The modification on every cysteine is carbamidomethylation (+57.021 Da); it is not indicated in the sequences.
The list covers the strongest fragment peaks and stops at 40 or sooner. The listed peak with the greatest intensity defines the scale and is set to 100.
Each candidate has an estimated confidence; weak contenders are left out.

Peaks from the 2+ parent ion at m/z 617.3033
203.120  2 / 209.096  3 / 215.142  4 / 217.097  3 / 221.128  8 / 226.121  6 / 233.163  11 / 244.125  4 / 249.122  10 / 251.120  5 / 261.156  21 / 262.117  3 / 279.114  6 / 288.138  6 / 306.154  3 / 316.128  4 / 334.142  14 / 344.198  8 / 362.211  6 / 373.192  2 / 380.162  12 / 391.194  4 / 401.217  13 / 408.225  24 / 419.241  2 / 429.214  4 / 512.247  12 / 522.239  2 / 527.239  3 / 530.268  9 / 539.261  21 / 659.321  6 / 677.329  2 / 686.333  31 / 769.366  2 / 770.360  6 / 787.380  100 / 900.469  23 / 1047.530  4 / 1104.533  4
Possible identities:
1. EGFITFMFNK	0.99
Modified residues: none
Molecular formula: C59H84N12O15S
Calculated monoisotopic mass: 1232.5900 Da
Mass error: +1.7 ppm
Matched intensity: 78%
Backbone bonds with an ion: 8 of 9
Order not shown by the fragments: N9-K10
Peak labels:
ion	m/z
int TF-CO	221.128
y2-NH3	244.125
int TF	249.122
int FM-CO	251.120
y2	261.156
int FN	262.117
int FM	279.114
b3-H2O	316.128
b3	334.142
int TFM	380.162
y3-NH3	391.194
y3	408.225
b4-H2O	429.214
y4-NH3	522.239
b5-H2O	530.268
y4	539.261
b6-H2O	677.329
y5	686.333
y6-H2O	769.366
y6-NH3	770.360
y6	787.380
y7	900.469
y8	1047.530
y9	1104.533

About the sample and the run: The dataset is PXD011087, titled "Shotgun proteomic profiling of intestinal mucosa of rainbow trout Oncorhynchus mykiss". The sample was obtained from Oncorhynchus mykiss. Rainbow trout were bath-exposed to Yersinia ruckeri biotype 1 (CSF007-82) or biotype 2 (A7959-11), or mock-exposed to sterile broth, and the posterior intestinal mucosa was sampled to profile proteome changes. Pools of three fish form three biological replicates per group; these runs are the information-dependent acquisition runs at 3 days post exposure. Sample conditions: material: posterior intestinal mucosa; treatment: Yersinia ruckeri biotype 1 (CSF007-82) bath exposure; time: 3 days post exposure; extract: FASP tryptic digest. Cleavage enzyme: trypsin. The mass spectrometer used for acquisition was TripleTOF 5600.